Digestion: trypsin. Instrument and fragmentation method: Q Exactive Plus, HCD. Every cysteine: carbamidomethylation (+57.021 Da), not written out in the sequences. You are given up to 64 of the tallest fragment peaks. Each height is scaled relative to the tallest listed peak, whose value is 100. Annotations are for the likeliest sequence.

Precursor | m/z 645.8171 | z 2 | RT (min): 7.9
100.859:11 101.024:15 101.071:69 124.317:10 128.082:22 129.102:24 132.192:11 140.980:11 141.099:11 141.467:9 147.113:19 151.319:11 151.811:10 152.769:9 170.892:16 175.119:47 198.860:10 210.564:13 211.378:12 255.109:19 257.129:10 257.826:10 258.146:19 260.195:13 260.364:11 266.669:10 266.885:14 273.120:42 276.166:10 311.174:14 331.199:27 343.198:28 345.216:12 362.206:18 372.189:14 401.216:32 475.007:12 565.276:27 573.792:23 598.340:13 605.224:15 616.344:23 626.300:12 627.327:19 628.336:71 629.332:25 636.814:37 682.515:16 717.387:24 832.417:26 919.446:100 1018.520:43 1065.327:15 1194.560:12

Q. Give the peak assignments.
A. 175.119 = y1, 401.216 = y3, 616.344 = y5, 717.387 = y6, 832.417 = y7, 919.446 = y8, 1018.520 = y9, 573.792 = y10++, 273.120 = b3, 372.189 = b4, 598.340 = y5-H2O, 565.276 = y10-NH3++, 255.109 = b3-H2O, 636.814 = precursor-H2O++, 101.071 = immonium Q

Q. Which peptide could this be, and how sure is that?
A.
1) GSQVSDTSKPER: 99%

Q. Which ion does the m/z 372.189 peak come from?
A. Ion: b4. m/z: 372.189. Corresponds to the first 4 residues (GSQV), charge 1+.

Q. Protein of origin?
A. C3H1-type domain-containing protein (Mp_1g05400, A0AAF6ALS9), residues 135 to 146 (other genes whose proteins hold it: 1).